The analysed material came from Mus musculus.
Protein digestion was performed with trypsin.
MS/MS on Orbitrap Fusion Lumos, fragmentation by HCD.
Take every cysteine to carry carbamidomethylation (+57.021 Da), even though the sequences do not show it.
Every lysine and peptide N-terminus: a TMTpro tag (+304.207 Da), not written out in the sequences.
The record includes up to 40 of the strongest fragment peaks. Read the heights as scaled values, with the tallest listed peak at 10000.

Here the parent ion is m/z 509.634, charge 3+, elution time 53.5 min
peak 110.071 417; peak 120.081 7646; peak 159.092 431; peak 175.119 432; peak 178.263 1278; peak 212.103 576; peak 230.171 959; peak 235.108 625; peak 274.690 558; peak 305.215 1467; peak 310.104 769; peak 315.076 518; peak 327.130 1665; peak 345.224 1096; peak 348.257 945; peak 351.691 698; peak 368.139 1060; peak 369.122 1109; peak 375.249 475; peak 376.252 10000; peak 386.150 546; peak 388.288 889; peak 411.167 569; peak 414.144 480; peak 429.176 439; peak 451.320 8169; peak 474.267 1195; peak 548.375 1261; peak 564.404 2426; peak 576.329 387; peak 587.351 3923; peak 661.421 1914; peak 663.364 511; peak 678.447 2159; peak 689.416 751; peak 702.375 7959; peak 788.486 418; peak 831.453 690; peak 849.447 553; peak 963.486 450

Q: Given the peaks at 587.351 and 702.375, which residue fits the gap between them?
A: The interval measures 115.024 and matches aspartate (D), residue mass 115.027.

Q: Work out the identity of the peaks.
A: 376.252: b1, 451.320: y1, 702.375: b4, 120.081: imm(F), 587.351: b3, 564.404: y2, 678.447: y3, 661.421: y3-NH3, 327.130: int(PND), 305.215: whole tag, 348.257: a1, 212.103: int(PN), 849.447: b5, 963.486: b6, 576.329: y7^2

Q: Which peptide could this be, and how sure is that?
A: APNDFNLK, firm